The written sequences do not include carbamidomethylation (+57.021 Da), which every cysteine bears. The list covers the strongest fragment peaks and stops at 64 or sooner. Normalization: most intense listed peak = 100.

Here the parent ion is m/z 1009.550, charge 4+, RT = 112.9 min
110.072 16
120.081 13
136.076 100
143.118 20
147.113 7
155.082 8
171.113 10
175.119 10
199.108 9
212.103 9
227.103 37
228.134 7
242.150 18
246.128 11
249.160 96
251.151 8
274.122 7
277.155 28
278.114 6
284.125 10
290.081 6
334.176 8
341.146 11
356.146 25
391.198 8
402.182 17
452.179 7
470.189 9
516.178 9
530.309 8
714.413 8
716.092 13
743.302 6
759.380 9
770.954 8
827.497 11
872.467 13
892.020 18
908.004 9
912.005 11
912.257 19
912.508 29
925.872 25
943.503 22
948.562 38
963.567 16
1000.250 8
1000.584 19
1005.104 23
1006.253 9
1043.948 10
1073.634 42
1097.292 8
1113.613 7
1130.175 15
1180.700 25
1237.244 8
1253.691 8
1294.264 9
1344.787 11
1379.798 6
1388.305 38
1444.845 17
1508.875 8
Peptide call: YLGGPEECLQISTNLTLHLLELLASALLALCSRPLR [99%]
Modifications: only the fixed ones; Molecular formula: C179H300N48O53S2; Matched intensity: 81%; Bonds covered: 21 of 35; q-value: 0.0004; Protein: Uncharacterized protein C6orf47 (C6orf47, O95873); Organism: Homo sapiens; Observed mass: 4034.171 Da; Order not shown by the fragments: Y1-L2, P5-E7, A24-L35
Identified fragments: 110.072 -> Imm-H; 136.076 -> Imm-Y; 143.118 -> internal-LG-28; 155.082 -> internal-GP; 171.113 -> internal-LG; 175.119 -> y1; 199.108 -> internal-PE-28; 212.103 -> internal-GGP; 227.103 -> internal-PE; 228.134 -> internal-NL; 242.150 -> internal-LQ; 246.128 -> internal-CL-28; 249.160 -> a2; 251.151 -> internal-LH; 274.122 -> internal-CL; 277.155 -> b2; 284.125 -> internal-GPE; 290.081 -> internal-EC; 334.176 -> b3; 341.146 -> internal-GGPE; 356.146 -> internal-PEE; 391.198 -> b4; 402.182 -> internal-CLQ; 516.178 -> internal-PEEC; 714.413 -> y13^2; 716.092 -> y19^3; 770.954 -> y14^2; 827.497 -> y15^2; 892.020 -> y16^2; 925.872 -> y25^3; 948.562 -> y17^2; 963.567 -> y26^3; 1005.104 -> y18^2; 1006.253 -> y27^3; 1043.948 -> y28^3; 1073.634 -> y19^2; 1097.292 -> y29^3; 1130.175 -> y20^2; 1180.700 -> y21^2; 1237.244 -> y22^2; 1253.691 -> y34^3; 1294.264 -> y23^2; 1344.787 -> y24^2; 1379.798 -> y25-17^2; 1388.305 -> y25^2; 1444.845 -> y26^2; 1508.875 -> y27^2

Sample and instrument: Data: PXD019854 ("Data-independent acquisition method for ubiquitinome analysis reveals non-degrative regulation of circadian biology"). This one is from Homo sapiens. Conditions of this sample: strain: U2OS; material: cells; treatment: MG132 (proteasome inhibitor); dose: 10 µM; time: 4 h; medium: DMEM with 10% fetal bovine serum; extract: diGly (K-ε-GG) antibody enrichment; fraction: pool P2. The proteins were cleaved with trypsin. How were the spectra acquired? On Q Exactive, using HCD.